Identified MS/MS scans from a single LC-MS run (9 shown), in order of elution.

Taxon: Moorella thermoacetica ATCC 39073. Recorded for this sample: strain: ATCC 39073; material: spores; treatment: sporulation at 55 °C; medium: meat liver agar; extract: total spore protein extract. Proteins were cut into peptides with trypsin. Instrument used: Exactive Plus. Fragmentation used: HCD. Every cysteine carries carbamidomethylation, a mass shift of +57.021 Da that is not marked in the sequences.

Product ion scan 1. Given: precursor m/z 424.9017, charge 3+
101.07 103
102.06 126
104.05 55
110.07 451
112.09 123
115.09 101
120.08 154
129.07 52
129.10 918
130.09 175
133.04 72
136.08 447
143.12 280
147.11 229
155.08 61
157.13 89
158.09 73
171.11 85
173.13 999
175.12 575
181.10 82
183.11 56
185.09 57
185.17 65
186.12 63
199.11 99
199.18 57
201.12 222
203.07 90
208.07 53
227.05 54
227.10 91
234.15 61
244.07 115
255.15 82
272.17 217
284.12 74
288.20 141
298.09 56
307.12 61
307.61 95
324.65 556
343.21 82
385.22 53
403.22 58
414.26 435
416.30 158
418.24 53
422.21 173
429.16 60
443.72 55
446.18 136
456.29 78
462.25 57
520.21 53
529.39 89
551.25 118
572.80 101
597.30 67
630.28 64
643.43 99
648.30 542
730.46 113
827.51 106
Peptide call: KSDDPSNLKLR (99%)
Monoisotopic mass: 1271.6834 Da
Backbone bonds with an ion: 8 of 10
Annotated peaks: y1 = 175.12, y7++ = 414.26, y3 = 416.30, y2 = 288.20, b4 = 446.18, imm. R-NH3 = 112.09, y6 = 730.46, y7 = 827.51, y10++ = 572.80, y5 = 643.43, b2-NH3 = 199.11, y4 = 529.39, y1-NH3 = 158.09, b6 = 630.28, b4-NH3 = 429.16

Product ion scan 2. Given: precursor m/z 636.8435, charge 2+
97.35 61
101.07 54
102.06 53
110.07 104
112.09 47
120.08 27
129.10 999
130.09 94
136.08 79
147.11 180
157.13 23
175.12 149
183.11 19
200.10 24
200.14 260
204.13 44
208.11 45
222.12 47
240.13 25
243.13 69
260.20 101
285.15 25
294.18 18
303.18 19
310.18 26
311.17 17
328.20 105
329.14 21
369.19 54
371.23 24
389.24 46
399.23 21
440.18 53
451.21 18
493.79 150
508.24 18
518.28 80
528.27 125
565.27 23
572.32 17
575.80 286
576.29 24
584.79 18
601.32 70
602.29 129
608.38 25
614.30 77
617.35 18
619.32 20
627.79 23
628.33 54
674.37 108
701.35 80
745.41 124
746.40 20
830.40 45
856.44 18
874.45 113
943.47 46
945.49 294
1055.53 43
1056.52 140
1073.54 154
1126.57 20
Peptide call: AKQAEAGVEELK (99%)
Monoisotopic mass: 1271.6721 Da
Backbone bonds with an ion: 11 of 11
Annotated peaks: y1-H2O = 129.10, y9 = 945.49, b2 = 200.14, y1 = 147.11, y10 = 1073.54, y10-NH3 = 1056.52, b5 = 528.27, y7 = 745.41, y8 = 874.45, y6 = 674.37, b3 = 328.20, y2 = 260.20, y1-NH3 = 130.09, y4 = 518.28, y11++ = 601.32, internal EL = 243.13, p-NH3++ = 628.33, imm. Q = 101.07, imm. E = 102.06, y3 = 389.24, y10-H2O = 1055.53, b3-H2O = 310.18, y3-H2O = 371.23, internal QA = 200.10, b4 = 399.23, internal QAE = 329.14, b11 = 1126.57, b2-NH3 = 183.11, y8-H2O = 856.44, y5 = 617.35, b3-NH3 = 311.17

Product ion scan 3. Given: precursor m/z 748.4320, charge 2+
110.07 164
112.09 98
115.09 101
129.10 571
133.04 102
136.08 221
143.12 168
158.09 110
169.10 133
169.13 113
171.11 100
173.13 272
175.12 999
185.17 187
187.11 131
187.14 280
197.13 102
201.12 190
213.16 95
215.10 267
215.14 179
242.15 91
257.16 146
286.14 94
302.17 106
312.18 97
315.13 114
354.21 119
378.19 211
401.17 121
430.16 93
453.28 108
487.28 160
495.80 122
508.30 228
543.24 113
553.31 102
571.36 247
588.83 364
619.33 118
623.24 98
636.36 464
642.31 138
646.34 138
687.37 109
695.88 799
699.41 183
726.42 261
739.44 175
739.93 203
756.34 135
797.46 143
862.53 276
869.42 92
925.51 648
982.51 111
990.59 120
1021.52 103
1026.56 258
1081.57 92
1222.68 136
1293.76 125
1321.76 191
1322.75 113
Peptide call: SLTLRPEGTAPVVR (99%)
Monoisotopic mass: 1494.8518 Da
Backbone bonds with an ion: 7 of 13
Annotated peaks: y1 = 175.12, y9 = 925.51, a2 = 173.13, b10 = 1026.56, b5 = 571.36, b2 = 201.12, y7 = 699.41, y2-NH3 = 257.16, b7 = 797.46, b12 = 1222.68, y1-NH3 = 158.09, y4-NH3 = 453.28, b3 = 302.17, b11-H2O++ = 553.31, imm. R-NH3 = 112.09

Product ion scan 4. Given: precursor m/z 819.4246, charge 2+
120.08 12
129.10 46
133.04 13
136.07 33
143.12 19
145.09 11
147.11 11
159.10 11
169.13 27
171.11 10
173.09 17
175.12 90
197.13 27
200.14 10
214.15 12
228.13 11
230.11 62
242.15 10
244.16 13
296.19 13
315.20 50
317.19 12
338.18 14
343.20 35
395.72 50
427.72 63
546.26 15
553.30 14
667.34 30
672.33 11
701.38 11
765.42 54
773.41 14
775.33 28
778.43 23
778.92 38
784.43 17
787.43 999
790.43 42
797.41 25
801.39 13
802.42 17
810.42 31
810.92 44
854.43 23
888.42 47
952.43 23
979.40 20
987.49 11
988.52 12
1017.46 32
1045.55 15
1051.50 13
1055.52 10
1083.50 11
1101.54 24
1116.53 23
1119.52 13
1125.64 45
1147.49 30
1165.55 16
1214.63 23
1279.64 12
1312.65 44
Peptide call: TAGILNVDNRVM(ox)YR (90%)
Monoisotopic mass: 1636.8355 Da
Backbone bonds with an ion: 6 of 13
Annotated peaks: p-CH4SO++ = 787.43, y1 = 175.12, b3 = 230.11, a4 = 315.20, p-NH3++ = 810.92, y6-CH4SO = 790.43, b4 = 343.20, imm. Y = 136.07, p-H2O++ = 810.42, y7-NH3 = 952.43, y6 = 854.43, b2 = 173.09, b8 = 784.43, y9-NH3 = 1165.55, b6-NH3 = 553.30, y2 = 338.18, y8-NH3 = 1051.50, a2 = 145.09

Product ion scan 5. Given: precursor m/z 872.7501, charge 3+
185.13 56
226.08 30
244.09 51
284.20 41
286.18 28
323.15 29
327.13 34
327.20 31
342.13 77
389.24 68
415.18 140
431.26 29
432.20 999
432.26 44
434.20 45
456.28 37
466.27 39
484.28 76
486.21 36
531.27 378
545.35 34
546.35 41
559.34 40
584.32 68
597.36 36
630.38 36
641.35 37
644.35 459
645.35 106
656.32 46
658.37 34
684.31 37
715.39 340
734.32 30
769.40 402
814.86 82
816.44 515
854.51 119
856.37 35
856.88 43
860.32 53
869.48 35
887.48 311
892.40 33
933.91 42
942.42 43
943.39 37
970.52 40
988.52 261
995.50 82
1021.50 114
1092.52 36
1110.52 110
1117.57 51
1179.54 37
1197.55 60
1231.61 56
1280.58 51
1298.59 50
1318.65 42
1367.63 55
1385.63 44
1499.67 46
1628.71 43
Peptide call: LAVYHGQPEDSTSNETATALVPCR (99%)
Monoisotopic mass: 2615.2286 Da
Backbone bonds with an ion: 17 of 23
Annotated peaks: y3 = 432.20, y7 = 816.44, y5 = 644.35, b7 = 769.40, y4 = 531.27, y6 = 715.39, y8 = 887.48, y9 = 988.52, y3-NH3 = 415.18, b10 = 1110.52, b15++ = 814.86, b9 = 995.50, internal PED = 342.13, b5 = 584.32, b11 = 1197.55, y11 = 1231.61, b2 = 185.13, b13-H2O = 1367.63, b12-H2O = 1280.58, y10 = 1117.57, internal NE = 244.09, b12 = 1298.59, b14 = 1499.67, b13 = 1385.63, b16-NH3++ = 856.88, b15 = 1628.71, b18-H2O++ = 942.42, y12 = 1318.65, b3 = 284.20, y9-H2O = 970.52, b11-H2O = 1179.54, b13-H2O++ = 684.31, internal YHGQ = 486.21, y8-H2O = 869.48, b16-H2O++ = 856.37, b17-NH3++ = 892.40, internal NE-H2O = 226.08, internal HGQ = 323.15, internal TAL = 286.18

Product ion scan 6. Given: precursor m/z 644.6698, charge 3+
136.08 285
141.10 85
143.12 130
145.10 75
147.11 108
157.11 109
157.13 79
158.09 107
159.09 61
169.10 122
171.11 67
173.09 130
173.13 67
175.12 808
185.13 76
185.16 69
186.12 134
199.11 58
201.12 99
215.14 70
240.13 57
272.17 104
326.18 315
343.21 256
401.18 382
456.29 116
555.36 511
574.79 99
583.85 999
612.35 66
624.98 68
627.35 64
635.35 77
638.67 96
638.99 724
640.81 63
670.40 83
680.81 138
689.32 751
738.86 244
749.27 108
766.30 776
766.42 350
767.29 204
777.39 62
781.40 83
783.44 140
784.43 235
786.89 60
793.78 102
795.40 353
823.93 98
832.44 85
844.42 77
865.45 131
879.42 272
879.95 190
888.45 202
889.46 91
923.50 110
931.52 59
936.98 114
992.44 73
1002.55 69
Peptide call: REDYSDLIRNDVIPAR (99%)
Monoisotopic mass: 1930.9861 Da
Backbone bonds with an ion: 9 of 15
Annotated peaks: y10++ = 583.85, y1 = 175.12, b6 = 766.30, b11++ = 689.32, p-NH3+++ = 638.99, y5 = 555.36, b3 = 401.18, b13++ = 795.40, y13++ = 766.42, y3-NH3 = 326.18, imm. Y = 136.08, y3 = 343.21, b12++ = 738.86, y7 = 784.43, y15++ = 888.45, b11-NH3++ = 680.81, internal PA = 169.10, y4 = 456.29, y8-NH3 = 923.50, y1-H2O = 157.11, b6-NH3 = 749.27, y1-NH3 = 158.09, b9++ = 574.79, y14++ = 823.93, p-H2O+++ = 638.67, internal PA-CO = 141.10, b13-NH3++ = 786.89

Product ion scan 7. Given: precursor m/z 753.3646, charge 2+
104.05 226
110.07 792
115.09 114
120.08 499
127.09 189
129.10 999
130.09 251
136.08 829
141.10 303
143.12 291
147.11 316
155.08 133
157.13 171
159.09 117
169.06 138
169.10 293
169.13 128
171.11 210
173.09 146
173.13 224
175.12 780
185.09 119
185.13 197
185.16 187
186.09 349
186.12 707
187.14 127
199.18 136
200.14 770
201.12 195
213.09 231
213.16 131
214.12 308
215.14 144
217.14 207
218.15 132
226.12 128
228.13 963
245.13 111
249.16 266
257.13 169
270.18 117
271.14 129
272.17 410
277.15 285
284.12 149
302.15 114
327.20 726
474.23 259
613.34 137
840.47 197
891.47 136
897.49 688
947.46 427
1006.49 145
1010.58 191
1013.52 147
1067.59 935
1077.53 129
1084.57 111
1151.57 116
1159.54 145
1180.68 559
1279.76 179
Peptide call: GQATAADVM(ox)ELIDR (90%)
Monoisotopic mass: 1504.7192 Da
Backbone bonds with an ion: 6 of 13
Annotated peaks: y1 = 175.12, b2 = 186.09, imm. M = 104.05, b3 = 257.13, y9-CH4SO = 1013.52, y8 = 1006.49, b2-NH3 = 169.06, y7 = 891.47, y9 = 1077.53, y10-CH4SO = 1084.57

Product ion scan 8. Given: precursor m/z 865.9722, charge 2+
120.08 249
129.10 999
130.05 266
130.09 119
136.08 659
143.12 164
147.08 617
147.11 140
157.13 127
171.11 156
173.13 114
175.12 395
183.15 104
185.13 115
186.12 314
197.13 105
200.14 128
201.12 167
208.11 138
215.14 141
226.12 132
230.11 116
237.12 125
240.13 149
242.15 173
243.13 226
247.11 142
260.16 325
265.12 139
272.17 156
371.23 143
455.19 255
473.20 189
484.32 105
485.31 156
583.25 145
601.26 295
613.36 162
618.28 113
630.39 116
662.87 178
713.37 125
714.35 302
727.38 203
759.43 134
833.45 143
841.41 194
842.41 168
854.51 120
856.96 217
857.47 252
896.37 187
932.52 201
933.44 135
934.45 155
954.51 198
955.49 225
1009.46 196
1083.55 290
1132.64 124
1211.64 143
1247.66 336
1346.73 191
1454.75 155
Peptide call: QPYTQLQIEKIEIQ (90%)
Monoisotopic mass: 1729.9251 Da
Backbone bonds with an ion: 6 of 13
Annotated peaks: imm. Y = 136.08, y1 = 147.08, y2 = 260.16, b6-NH3 = 714.35, b5-NH3 = 601.26, b9-H2O = 1083.55, y1-NH3 = 130.05, p-NH3++ = 857.47, y2-NH3 = 243.13, b8-NH3 = 955.49, p-H2O++ = 856.96, b12-H2O++ = 727.38, b8-H2O = 954.51, b7-H2O = 841.41, b4-NH3 = 473.20, b11-H2O++ = 662.87, y2-H2O = 242.15, b7-NH3 = 842.41, y5-NH3 = 613.36, b12-NH3 = 1454.75, b10-H2O = 1211.64, internal IEK = 371.23, internal YT-H2O = 247.11, internal YT = 265.12, b2-H2O = 208.11, y6 = 759.43, b2 = 226.12, internal YT-CO = 237.12, b6-H2O = 713.37, y7-H2O = 854.51, internal TQ = 230.11, y5 = 630.39, b5 = 618.28

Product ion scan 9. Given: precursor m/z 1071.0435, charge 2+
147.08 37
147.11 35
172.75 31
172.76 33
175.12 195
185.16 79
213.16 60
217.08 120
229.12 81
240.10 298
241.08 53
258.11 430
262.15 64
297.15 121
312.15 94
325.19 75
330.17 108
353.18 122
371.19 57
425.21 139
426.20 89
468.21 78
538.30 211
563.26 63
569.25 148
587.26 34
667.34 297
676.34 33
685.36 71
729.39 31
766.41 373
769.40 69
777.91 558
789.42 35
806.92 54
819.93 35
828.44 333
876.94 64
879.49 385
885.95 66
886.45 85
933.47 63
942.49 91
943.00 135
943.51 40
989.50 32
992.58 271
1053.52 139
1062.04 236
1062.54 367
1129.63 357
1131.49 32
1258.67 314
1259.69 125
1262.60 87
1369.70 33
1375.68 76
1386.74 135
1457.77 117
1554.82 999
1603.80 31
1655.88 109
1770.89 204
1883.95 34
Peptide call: EQIDTPAQEHLIVELYSR (99%)
Monoisotopic mass: 2140.0800 Da
Backbone bonds with an ion: 16 of 17
Annotated peaks: y13 = 1554.82, y13++ = 777.91, b2 = 258.11, y7 = 879.49, y6 = 766.41, p-NH3++ = 1062.54, y9 = 1129.63, y14++ = 828.44, y10 = 1258.67, b2-H2O = 240.10, y5 = 667.34, y8 = 992.58, p-H2O++ = 1062.04, y4 = 538.30, y15 = 1770.89, y1 = 175.12, b5-H2O = 569.25, y3 = 425.21, y16++ isotope = 943.00, y11 = 1386.74, b3-H2O = 353.18, internal PAQ = 297.15, internal DT = 217.08, y12 = 1457.77, y14 = 1655.88, internal IDT = 330.17, internal IDT-H2O = 312.15, y16++ = 942.49, internal PAQE = 426.20, b11 = 1262.60, y15++ isotope = 886.45, internal ID = 229.12, internal IV-CO = 185.16, b4-H2O = 468.21, b12 = 1375.68, y11-NH3++ = 685.36, y13-NH3++ = 769.40, y15++ = 885.95, y15-H2O++ = 876.94, y2 = 262.15, internal PAQEH = 563.26, internal IV = 213.16, b3 = 371.19, b2-NH3 = 241.08, y14-NH3++ = 819.93, b5 = 587.26, internal PAQEHL = 676.34, y11-NH3 = 1369.70, y12++ = 729.39, b14 = 1603.80